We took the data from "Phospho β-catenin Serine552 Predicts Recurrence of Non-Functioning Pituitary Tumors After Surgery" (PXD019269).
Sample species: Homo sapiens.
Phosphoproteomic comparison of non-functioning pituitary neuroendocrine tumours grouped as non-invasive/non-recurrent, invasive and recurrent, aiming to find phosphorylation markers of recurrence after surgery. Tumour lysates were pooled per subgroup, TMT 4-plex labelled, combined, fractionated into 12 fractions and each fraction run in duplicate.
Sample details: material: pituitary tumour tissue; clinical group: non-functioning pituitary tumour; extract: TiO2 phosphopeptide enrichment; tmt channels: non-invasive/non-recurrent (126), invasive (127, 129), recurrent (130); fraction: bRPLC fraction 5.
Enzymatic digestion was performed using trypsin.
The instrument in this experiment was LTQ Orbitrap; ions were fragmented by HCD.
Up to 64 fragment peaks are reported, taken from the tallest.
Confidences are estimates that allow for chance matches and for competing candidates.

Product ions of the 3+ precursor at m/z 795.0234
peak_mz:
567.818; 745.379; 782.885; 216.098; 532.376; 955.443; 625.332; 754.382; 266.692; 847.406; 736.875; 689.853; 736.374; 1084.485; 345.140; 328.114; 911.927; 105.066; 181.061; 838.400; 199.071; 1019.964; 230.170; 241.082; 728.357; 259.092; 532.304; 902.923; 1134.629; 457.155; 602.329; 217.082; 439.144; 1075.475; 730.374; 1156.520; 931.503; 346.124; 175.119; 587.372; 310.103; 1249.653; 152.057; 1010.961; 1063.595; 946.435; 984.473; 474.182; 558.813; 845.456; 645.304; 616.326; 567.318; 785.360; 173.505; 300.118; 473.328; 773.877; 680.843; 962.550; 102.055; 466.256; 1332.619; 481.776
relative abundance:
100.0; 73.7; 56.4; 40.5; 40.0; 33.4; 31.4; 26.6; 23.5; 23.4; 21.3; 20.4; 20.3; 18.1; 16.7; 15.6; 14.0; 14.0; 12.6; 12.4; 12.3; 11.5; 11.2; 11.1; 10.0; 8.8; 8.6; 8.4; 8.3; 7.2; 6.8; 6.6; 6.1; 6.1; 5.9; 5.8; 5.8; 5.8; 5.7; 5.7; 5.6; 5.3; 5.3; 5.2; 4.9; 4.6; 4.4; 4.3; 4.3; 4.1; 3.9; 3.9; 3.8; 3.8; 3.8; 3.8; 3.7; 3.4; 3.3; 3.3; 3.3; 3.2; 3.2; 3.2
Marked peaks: 175.119 = y1; 532.376 = y2; 266.692 = y2^2; 962.550 = y6; 481.776 = y6^2; 1063.595 = y7; 532.304 = y7^2; 1134.629 = y8; 567.818 = y8^2; 1249.653 = y9; 625.332 = y9^2; 689.853 = y10^2; 782.885 = y12^2; 847.406 = y13^2; 911.927 = y14^2; 955.443 = y15^2; 1019.964 = y16^2; 1084.485 = y17^2; 216.098 = b2; 345.140 = b3; 474.182 = b4; 558.813 = y8-H2O^2; 616.326 = y9-H2O^2; 680.843 = y10-H2O^2; 773.877 = y12-H2O^2; 838.400 = y13-H2O^2; 902.923 = y14-H2O^2; 946.435 = y15-H2O^2; 1010.961 = y16-H2O^2; 1075.475 = y17-H2O^2; 199.071 = b2-NH3; 328.114 = b3-NH3; 457.155 = b4-NH3; 217.082 = int. ES; 241.082 = int. EE-H2O; 259.092 = int. EE; 346.124 = int. EES; 102.055 = E immonium; 230.170 = whole tag
Peptide: SQEESEEGEEDATSEVDK[+229.1629]R
Assignment confidence: 99%
Elemental formula: C91[13C]4H152N25[15N]O45 | Calculated monoisotopic mass: 2382.0509 Da | Bond coverage: 13 of 18 | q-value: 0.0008 | Species: Homo sapiens | Measured neutral mass: 2382.048 Da